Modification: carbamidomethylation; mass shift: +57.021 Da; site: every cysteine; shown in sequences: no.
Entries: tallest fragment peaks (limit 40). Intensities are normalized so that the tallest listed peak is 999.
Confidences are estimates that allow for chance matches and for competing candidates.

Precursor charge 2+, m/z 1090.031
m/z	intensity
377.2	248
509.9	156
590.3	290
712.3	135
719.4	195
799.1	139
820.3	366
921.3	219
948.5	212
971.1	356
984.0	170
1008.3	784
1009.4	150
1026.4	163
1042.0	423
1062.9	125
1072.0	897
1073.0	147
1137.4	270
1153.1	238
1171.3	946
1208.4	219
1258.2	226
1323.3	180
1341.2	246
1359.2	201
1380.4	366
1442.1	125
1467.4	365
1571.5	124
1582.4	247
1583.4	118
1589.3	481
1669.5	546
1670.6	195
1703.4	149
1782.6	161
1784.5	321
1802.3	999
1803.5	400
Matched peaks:
| m/z | ion |
|---|---|
| 377.2 | y3 |
| 590.3 | y5 |
| 719.4 | y6 |
| 820.3 | y7 |
| 921.3 | y8 |
| 1008.3 | y9 |
| 1137.4 | y10 |
| 1208.4 | y11 |
| 1323.3 | y12 |
| 1380.4 | y13 |
| 1467.4 | y14 |
| 1582.4 | y15 |
| 1669.5 | y16 |
| 1782.6 | y17 |
| 948.5 | y18 2+ |
| 984.0 | y19 2+ |
| 509.9 | b5 |
| 712.3 | b7 |
| 799.1 | b8 |
| 971.1 | b10 |
| 1171.3 | b12 |
| 1589.3 | b16 |
| 1703.4 | b17 |
| 1571.5 | b16-H2O |
| 1009.4 | y9 isotope |
| 1583.4 | y15 isotope |
| 1670.6 | y16 isotope |
Call: VLALLSDSGDAESTTENVSDR
Certainty: 99%
Calculated mass: 2178.0288 Da
Matched intensity: 63%
Bond coverage: 17 of 20
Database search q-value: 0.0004

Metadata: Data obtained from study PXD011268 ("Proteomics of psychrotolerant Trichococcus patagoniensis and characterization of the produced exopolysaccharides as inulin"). The specimen is from Trichococcus patagoniensis. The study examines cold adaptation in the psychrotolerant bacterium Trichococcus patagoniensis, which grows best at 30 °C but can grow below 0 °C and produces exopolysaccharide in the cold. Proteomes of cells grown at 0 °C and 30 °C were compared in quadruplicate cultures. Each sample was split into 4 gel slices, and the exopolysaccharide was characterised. The sample: strain: DSM 18806T; material: cells; treatment: growth at 0 °C; extract: French press lysate, in-gel tryptic digest; fraction: gel slice b. The sample was digested using trypsin. Setup: LTQ Orbitrap, CID. Fragment tolerance: 0.5 m/z.